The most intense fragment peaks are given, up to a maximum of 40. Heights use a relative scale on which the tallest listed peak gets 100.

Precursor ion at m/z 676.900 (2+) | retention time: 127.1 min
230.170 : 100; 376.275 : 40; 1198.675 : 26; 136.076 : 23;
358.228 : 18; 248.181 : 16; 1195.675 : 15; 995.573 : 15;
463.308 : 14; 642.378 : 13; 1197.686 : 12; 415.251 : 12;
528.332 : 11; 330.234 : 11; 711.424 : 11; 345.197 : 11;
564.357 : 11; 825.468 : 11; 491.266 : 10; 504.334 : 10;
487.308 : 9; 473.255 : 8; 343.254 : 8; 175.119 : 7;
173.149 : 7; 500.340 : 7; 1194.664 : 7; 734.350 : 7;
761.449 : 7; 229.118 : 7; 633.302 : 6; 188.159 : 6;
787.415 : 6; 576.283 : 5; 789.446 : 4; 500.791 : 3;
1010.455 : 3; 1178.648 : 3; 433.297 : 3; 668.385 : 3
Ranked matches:
#1 (tmt)-QGLNFTSK(tmt) [0.99]
Calculated monoisotopic mass: 1351.7865 Da
Share of listed intensity explained: 57%
Backbone bonds with an ion: 7 of 7
Protein match: RNA-binding protein 34 (RBM34, P42696)
Residues whose order the peaks leave open: none
Matched peaks: tag ion at 230.170; y1 at 376.275; b1 at 358.228; y7 at 995.573; y2 at 463.308; b4 at 642.378; b2 at 415.251; b3 at 528.332; a1 at 330.234; y4 at 711.424; y3 at 564.357; y5 at 825.468; a3 at 500.340; a5 at 761.449; b5 at 789.446; precursor-NH3 2+ at 668.385

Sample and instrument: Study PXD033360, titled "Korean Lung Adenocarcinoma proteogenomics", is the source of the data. This one is from Homo sapiens. Experimental condition: material: lung tissue; clinical group: never-smoker lung adenocarcinoma without EGFR or ALK alteration; extract: tryptic peptides, high-pH reversed-phase fraction, global proteome; fraction: 15. Protein cleavage by trypsin. Data were collected with HCD fragmentation on Q Exactive.